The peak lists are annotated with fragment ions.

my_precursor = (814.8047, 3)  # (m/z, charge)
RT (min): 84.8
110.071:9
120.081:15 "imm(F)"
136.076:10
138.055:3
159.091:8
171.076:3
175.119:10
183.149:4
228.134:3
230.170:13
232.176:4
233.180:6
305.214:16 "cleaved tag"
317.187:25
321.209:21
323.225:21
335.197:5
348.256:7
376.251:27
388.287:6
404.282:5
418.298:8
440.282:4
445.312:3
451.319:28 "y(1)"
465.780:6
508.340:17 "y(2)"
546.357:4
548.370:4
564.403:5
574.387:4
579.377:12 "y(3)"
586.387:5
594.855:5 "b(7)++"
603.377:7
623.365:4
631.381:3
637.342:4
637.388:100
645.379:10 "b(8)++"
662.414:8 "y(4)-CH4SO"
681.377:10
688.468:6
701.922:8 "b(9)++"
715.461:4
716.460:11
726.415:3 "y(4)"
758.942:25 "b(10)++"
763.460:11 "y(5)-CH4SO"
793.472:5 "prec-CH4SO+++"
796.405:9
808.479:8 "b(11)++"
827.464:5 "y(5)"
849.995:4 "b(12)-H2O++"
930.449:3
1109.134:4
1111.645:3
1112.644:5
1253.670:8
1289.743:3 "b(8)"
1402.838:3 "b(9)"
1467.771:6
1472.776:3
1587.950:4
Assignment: [TMTpro]-FRPLQLETINVTM[Oxidation]AGK[TMTpro]
ID confidence: 99%
Alternatives: nothing close
PTMs: a TMTpro tag on the N-terminus, oxidation on M13 and a TMTpro tag on K16 | Molecular formula: C97[13C]14H186N24[15N]4O30S | Monoisotopic mass: 2441.3961 Da | Intensity explained: 30% | Observed mass: 2441.392 Da | Stretches of unproven order: F1-E7

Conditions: The sample was obtained from Homo sapiens. The digesting enzyme was trypsin. Peptides were fragmented with HCD and the spectra were recorded on Orbitrap Exploris 480.